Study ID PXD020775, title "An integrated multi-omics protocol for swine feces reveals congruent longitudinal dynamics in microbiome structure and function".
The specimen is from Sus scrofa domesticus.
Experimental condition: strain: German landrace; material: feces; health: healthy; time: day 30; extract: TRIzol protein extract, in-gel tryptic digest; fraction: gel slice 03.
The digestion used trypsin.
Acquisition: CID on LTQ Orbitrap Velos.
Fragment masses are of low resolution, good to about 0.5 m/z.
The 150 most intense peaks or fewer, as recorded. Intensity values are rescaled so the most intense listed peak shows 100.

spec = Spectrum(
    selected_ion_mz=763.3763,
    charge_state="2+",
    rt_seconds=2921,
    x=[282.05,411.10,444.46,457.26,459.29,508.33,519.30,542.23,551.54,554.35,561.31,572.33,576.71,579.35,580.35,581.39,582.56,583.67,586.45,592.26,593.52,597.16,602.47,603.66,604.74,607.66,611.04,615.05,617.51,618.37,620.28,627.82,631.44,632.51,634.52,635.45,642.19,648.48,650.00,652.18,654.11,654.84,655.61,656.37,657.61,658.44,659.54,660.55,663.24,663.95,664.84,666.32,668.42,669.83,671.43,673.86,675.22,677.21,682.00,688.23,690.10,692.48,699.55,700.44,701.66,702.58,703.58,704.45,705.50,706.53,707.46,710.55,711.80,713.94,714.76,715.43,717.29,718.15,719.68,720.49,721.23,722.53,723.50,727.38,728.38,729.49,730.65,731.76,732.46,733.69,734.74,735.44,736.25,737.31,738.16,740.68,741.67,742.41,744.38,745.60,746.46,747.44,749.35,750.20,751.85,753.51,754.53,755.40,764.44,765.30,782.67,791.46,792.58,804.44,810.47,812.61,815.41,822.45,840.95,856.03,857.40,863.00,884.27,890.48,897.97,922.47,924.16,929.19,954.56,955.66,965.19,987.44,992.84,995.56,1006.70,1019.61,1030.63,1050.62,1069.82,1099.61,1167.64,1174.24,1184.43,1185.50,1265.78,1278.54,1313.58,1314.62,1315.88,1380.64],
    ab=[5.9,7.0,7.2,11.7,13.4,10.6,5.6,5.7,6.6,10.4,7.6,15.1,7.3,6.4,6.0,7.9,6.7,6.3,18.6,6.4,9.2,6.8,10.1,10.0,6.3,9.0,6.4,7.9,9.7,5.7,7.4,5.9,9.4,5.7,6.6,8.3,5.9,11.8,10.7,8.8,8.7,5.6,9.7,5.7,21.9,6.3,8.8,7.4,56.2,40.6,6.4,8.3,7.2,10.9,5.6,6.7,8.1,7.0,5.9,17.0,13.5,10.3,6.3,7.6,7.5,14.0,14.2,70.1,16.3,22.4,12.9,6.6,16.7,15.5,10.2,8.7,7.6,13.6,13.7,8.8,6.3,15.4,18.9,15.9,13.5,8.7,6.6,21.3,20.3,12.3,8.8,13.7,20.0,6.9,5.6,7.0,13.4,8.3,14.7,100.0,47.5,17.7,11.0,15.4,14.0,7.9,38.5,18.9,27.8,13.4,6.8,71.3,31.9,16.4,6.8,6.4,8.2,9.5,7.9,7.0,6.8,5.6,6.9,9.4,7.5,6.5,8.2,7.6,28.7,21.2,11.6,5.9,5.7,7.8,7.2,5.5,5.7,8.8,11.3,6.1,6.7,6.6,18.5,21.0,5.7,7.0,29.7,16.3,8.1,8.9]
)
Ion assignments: 791.46: y7; 704.45: y6; 754.53: precursor-H2O++; 792.58: y7 13C; 1313.58: y11; 954.56: y8; 955.66: y8 13C; 1184.43: y10; 804.44: b7-H2O; 1314.62: y11 13C; 705.50: y6 13C; 572.33: b5; 735.44: b6; 457.26: b4; 508.33: y4; 554.35: b5-H2O; 822.45: b7; 717.29: b6-H2O; 1278.54: b11; 1167.64: y10-NH3
Proposed peptide: LVEDDYSPVM[+15.9949]ITK
Posterior probability: 99%
Also possible: -
Modified residues: oxidation on M10
Theoretical neutral mass: 1524.7382 Da
Mass error: -0.1 ppm
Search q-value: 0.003